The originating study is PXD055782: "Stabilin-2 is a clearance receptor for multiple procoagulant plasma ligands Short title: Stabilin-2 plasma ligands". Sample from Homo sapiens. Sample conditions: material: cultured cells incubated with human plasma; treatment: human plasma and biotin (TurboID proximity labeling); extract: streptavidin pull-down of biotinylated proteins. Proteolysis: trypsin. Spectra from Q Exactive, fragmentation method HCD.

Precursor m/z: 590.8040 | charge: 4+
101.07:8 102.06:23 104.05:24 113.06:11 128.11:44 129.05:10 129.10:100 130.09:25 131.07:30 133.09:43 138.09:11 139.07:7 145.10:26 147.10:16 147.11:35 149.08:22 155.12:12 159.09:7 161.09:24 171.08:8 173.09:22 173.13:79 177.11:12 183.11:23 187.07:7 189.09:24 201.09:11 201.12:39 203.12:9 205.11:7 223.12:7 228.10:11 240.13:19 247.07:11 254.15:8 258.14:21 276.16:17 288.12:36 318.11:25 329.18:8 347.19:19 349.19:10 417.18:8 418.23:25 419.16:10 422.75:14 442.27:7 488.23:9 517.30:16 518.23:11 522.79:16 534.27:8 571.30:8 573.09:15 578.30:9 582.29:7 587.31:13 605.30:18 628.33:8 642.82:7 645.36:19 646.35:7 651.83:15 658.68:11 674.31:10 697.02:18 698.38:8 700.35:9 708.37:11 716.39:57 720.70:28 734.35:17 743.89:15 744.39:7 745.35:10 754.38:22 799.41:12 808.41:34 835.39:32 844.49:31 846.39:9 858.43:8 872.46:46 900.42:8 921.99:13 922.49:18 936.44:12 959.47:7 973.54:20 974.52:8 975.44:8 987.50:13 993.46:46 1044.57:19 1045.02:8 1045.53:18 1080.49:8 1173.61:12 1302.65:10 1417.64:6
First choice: VTADMVKEALEEAEKAQVAAEK
How sure: 99%
Mass error: -3.0 ppm; Matched intensity: 65%; From protein: Laminin subunit beta-1 (LAMB1, P07942); Protein's organism: Homo sapiens; Neutral mass: 2359.187 Da; Stretches of unproven order: none
Fragment matches: 101.07: immonium Q; 102.06: immonium E; 104.05: immonium M; 129.10: y1-H2O; 130.09: y1-NH3; 145.10: int TA-CO; 147.11: y1; 173.09: int TA; 173.13: a2; 183.11: b2-H2O; 187.07: int AD; 201.09: int EA; 201.12: b2; 247.07: int DM; 254.15: b3-H2O; 258.14: y2-H2O; 276.16: y2; 288.12: int TAD; 318.11: int ADM; 329.18: y3-H2O; 347.19: y3; 417.18: int ADMV; 418.23: y4; 419.16: int TADM; 422.75: y8++; 442.27: int KEAL; 517.30: y5; 518.23: b5; 522.79: y10++; 578.30: y11-H2O++; 587.31: y11++; 628.33: y6-NH3; 642.82: y12-H2O++; 645.36: y6; 651.83: y12++; 658.68: y18+++; 697.02: y19+++; 698.38: y7-H2O; 708.37: y13++; 716.39: y7; 720.70: y20+++; 743.89: y14++; 754.38: y21+++; 799.41: y15-H2O++; 808.41: y15++; 844.49: y8; 858.43: b16++; 872.46: y16++; 921.99: y17++; 922.49: y17++ isotope; 973.54: y9; 987.50: y18++; 1044.57: y10; 1045.02: y19++; 1173.61: y11; 1302.65: y12